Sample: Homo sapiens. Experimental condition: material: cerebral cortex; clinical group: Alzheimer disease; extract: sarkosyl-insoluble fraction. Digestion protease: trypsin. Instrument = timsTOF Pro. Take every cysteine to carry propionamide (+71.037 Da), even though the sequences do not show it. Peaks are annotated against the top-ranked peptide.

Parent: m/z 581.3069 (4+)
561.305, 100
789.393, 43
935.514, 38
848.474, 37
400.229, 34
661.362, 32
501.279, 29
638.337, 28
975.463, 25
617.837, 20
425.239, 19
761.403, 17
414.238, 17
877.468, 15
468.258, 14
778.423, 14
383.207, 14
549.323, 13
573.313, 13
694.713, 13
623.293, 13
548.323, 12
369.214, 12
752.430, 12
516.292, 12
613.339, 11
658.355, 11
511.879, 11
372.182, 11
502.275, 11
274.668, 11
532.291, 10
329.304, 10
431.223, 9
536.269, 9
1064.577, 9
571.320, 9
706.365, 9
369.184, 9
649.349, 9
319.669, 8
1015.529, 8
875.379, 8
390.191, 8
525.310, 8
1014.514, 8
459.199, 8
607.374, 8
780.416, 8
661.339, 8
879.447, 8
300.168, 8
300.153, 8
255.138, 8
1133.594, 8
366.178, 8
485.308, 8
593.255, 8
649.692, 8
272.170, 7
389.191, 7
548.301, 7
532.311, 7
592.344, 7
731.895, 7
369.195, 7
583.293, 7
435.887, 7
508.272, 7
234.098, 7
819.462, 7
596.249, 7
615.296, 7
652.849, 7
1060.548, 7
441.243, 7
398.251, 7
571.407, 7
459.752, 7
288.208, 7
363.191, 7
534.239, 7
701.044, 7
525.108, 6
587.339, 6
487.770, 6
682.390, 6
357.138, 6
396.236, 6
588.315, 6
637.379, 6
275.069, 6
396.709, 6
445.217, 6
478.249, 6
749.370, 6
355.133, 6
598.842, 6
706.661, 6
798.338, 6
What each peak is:
y3 400.229
y4 501.279
y5 638.337
y5++ 319.669
y7 848.474
y8 935.514
y8++ 468.258
y11++ 617.837
y13++ 731.895
b4 414.238
b5 561.305
b6 658.355
b7 789.393
b9 975.463
y3-NH3 383.207
y8-NH3++ 459.752
y9-NH3++ 516.292
y19-NH3++ 1060.548
b10-NH3++ 536.269
a7 761.403
int ADL 300.153
int ALSP 369.214
Likeliest peptide: KGVEFPMADLDALSPIHTPQR
P(correct): 99%
Chemical formula: C103H164N28O31S | Monoisotopic mass: 2321.1838 Da | Share of listed intensity explained: 43% | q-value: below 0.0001 | Protein: TOM1-like protein 2 (TOM1L2, Q6ZVM7) | Protein positions: 147-167 | Taxon: Homo sapiens | Measured neutral mass: 2321.198 Da | Order not fixed by the main ion series: K1-E4, D11-L13, P15-I16, P19-R21